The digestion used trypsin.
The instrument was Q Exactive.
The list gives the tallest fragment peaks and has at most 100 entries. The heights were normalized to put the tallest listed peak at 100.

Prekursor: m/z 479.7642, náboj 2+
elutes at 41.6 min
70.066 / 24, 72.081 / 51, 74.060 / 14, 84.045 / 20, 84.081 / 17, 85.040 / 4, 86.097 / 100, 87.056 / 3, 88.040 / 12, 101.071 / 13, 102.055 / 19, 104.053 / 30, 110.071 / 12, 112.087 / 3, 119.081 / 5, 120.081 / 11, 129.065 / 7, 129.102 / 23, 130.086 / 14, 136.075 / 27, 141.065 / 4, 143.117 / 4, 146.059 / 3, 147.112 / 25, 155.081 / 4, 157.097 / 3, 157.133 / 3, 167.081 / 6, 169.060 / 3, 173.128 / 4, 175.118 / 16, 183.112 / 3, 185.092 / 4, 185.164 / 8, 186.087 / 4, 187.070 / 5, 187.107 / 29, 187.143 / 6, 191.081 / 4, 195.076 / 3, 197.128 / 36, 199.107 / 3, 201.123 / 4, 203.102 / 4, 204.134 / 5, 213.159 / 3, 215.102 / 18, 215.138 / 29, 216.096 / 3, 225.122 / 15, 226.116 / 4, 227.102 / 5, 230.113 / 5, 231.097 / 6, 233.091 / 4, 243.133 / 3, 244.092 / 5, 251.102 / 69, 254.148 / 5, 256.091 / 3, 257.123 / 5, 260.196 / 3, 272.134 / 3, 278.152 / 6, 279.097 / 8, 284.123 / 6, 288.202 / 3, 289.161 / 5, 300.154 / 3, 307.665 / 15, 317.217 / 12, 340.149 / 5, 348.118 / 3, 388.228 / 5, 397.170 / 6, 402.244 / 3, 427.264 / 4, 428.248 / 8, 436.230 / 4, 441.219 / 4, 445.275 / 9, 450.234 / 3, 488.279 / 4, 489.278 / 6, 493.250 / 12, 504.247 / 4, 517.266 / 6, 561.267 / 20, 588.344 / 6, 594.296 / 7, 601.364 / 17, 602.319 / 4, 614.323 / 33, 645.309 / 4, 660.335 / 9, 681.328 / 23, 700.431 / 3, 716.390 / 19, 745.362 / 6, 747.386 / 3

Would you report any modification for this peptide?
No reportable modification.

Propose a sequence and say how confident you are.
ELDGVQGIK
Confidence: 0.99

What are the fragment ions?
y1 at 147.112, y2 at 260.196, y3 at 317.217, y4 at 445.275, y6 at 601.364, y7 at 716.390, b2 at 243.133, y1-18 at 129.102, y1-17 at 130.086, y4-18 at 427.264, y4-17 at 428.248, b2-18 at 225.122, b3-18 at 340.149, b4-18 at 397.170, a1 at 102.055, a2 at 215.138, immonium V at 72.081, immonium E-18 at 84.045, immonium K-17 at 84.081, immonium L/I at 86.097, immonium D at 88.040, immonium Q at 101.071

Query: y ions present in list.
y1, y2, y3, y4, y6 and y7.

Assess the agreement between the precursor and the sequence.
Computed m/z 479.7638, giving +0.8 ppm error.

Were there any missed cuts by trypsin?
No, none.

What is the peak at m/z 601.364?
It is y6 at m/z 601.364: the last 6 residues (GVQGIK), charge 1+.